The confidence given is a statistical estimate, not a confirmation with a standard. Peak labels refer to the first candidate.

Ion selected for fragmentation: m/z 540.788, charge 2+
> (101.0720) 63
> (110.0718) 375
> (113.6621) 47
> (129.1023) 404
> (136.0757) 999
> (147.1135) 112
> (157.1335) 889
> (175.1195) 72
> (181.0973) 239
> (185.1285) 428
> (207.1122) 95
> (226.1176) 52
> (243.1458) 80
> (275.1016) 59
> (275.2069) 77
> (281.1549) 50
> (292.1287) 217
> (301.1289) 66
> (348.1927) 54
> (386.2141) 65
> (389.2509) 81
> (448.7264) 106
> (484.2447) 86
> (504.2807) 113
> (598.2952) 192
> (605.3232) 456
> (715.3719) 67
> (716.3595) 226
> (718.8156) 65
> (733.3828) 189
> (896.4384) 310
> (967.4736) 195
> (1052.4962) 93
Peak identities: y(1) +K = 147.1135, y(2) +K = 275.2069, y(3) +N = 389.2509, y(4) +D = 504.2807, y(5) +T = 605.3232, y(6) +Q = 733.3828, y(7) +Y = 896.4384, y(7)^2+ = 448.7264, y(8) +A = 967.4736, y(8)^2+ = 484.2447, b(2) +LA = 185.1285, b(3) +Y = 348.1927, y(1)-H2O = 129.1023, y(6)-H2O = 715.3719, y(6)-NH3 = 716.3595, a(2) = 157.1335, internal NK = 243.1458, internal YQ = 292.1287, imm. Q = 101.0720, imm. Y = 136.0757
Ranking:
  LAYQTDNKK (confidence 99%)
Modifications: none | Share of listed intensity explained: 78% | Organism: Homo sapiens | Residues the ladder does not order: none

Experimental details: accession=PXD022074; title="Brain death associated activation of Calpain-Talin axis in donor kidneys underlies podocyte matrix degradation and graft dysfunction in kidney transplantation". Sample source (organism): Homo sapiens. Protease: trypsin. Run on Q Exactive HF.